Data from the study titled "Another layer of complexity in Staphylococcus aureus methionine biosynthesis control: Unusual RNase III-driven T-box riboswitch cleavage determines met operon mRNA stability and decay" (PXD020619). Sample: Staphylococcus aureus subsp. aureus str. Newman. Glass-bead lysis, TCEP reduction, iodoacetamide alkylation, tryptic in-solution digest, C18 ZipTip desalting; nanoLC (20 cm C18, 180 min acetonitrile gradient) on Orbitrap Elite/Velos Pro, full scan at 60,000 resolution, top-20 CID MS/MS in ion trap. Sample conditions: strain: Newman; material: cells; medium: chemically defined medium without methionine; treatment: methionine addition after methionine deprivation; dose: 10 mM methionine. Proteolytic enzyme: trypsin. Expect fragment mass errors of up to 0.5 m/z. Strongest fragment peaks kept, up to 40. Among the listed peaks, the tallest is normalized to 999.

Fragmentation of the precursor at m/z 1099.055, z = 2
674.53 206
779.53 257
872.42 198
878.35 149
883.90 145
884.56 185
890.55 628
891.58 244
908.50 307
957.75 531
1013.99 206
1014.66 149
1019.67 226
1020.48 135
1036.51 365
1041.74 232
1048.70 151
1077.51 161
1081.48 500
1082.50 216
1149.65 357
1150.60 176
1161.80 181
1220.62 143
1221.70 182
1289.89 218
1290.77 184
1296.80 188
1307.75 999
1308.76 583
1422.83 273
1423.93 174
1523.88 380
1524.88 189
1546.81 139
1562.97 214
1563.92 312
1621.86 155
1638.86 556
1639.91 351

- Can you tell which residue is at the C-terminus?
  Lysine, i.e. K.

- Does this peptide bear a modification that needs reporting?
  No modification to report.

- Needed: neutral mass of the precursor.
  A neutral mass of 2196.095 Da follows from (m/z − 1.00728) × 2.

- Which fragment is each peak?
  y6 at 779.53 | y7 +E at 908.50 | y8 +Q at 1036.51 | y9 +L at 1149.65 | y10 +A at 1220.62 | y11 +S at 1307.75 | y12 +D at 1422.83 | y13 +T at 1523.88 | y14 +D at 1638.86 | y16(2+) +FK at 957.75 | b6 at 674.53 | b8 +TD at 890.55 | b10 +SA at 1048.70 | b11 +L at 1161.80 | b12 +Q at 1289.89 | y14-17 at 1621.86 | b8-18 at 872.42 | b8 isotope at 891.58 | y9 isotope at 1150.60 | y11 isotope at 1308.76 | y12 isotope at 1423.93 | y13 isotope at 1524.88 | y14 isotope at 1639.91

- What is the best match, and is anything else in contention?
  GIIFKDTDSALQENEELFK
How sure: 0.99